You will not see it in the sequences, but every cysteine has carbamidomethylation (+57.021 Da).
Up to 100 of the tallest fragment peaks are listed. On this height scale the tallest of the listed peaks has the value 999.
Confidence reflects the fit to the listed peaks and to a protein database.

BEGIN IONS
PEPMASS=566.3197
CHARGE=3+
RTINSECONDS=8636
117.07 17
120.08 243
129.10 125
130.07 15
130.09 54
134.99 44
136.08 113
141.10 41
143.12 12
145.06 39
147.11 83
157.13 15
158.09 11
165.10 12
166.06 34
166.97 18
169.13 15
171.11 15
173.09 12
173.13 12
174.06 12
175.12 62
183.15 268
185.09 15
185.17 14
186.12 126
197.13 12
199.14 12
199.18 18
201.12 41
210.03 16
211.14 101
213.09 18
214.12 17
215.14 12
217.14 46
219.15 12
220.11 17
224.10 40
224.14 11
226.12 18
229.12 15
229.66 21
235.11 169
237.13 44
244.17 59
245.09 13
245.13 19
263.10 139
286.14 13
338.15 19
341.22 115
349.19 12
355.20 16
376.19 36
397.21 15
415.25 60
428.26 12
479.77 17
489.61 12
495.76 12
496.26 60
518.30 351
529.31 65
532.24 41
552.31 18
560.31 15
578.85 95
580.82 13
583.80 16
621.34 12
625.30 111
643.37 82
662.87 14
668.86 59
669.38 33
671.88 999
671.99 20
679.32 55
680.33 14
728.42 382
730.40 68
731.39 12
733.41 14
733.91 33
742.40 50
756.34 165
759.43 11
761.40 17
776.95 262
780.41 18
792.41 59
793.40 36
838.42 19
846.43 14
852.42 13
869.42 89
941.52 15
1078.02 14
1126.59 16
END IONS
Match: GSPLGEVVEQGLTRVR
Confidence in the match: 0.99
Elemental formula: C72H125N23O24
Calculated mass: 1695.9268 Da
Error: +6.2 ppm
Backbone bonds with an ion: 9 of 15
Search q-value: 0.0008
From protein: Small ribosomal subunit protein mS29 (Dap3, Q9ER88)
Species: Mus musculus
Peak identities: 117.07 = a(2) | 145.06 = b(2) | 158.09 = y(1)-17 | 175.12 = y(1) | 214.12 = a(3) | 224.10 = b(3)-18 | 286.14 = internal-GEV | 355.20 = b(4) | 397.21 = internal-PLGE | 415.25 = y(7)(2+) | 479.77 = y(8)(2+) | 518.30 = y(14)(3+) | 529.31 = y(9)(2+) | 560.31 = precursor-18(3+) | 578.85 = y(10)(2+) | 643.37 = y(11)(2+) | 662.87 = y(12)-18(2+) | 671.88 = y(12)(2+) | 728.42 = y(13)(2+) | 776.95 = y(14)(2+) | 941.52 = y(8)-17
Another precursor seems to contribute: DFLMEFSSR, 2+, precursor 566.26. Ions: 263.10 = b(2) | 349.19 = y(3) | 376.19 = b(3) | 625.30 = y(5) | 756.34 = y(6) | 869.42 = y(7)

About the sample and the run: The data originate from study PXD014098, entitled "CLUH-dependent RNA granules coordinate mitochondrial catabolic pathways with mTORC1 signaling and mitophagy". Biological source: Mus musculus. Experimental condition: material: primary hepatocytes; genotype: liver-specific Cluh knockout. The protease here was trypsin. Mass spectrometer: Q Exactive. Fragmentation method: HCD.